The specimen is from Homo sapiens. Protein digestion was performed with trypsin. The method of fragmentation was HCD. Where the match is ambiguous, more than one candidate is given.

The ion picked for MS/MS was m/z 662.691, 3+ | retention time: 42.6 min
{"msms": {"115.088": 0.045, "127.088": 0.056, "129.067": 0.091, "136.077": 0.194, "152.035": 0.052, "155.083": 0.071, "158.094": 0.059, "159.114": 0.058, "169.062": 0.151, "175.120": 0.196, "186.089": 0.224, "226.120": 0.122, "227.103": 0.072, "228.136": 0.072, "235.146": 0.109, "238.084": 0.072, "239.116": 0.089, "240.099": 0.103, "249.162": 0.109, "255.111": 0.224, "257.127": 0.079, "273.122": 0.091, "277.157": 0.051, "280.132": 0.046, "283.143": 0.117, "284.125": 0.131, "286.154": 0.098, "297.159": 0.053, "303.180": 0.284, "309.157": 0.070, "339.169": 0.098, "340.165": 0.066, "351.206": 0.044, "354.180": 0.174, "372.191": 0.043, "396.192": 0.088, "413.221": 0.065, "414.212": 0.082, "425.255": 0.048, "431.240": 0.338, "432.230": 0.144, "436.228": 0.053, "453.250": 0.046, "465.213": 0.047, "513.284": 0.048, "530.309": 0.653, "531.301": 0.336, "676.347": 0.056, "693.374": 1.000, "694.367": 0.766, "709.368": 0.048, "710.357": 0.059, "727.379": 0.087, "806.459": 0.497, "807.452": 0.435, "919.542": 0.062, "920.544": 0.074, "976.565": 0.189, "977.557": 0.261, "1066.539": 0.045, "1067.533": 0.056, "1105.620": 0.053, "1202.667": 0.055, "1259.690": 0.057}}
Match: GQSVQQVGPQ[+0.9840]GLLYVQQR
Posterior probability: 0.98
Also possible: none
Modified residues: deamidation on Q10 | Elemental formula: C86H140N26O28 | Monoisotopic mass: 1985.0330 Da | Bonds covered: 13 of 17 | Order not fixed by the main ion series: G1-Q2, Q5-V7, P9-Q10
Assignments:
mz,ion
175.12,y1+
303.18,y2+
431.24,y3+
530.31,y4+
693.37,y5+
806.46,y6+
919.54,y7+
976.57,y8+
1202.67,y10+
1259.69,y11+
186.09,b2+
273.12,b3+
372.19,b4+
727.38,b7+
286.15,y2-NH3+
414.21,y3-NH3+
513.28,y4-NH3+
676.35,y5-NH3+
169.06,b2-NH3+
255.11,b3-H2O+
354.18,b4-H2O+
709.37,b7-H2O+
710.36,b7-NH3+
158.09,a2+
127.09,internal GP-CO
155.08,internal GP
227.10,internal PQ[+0.9840]
228.14,internal VQ
249.16,internal LY-CO
257.13,internal QQ
277.16,internal LY
284.13,internal GPQ[+0.9840]
136.08,Imm-Y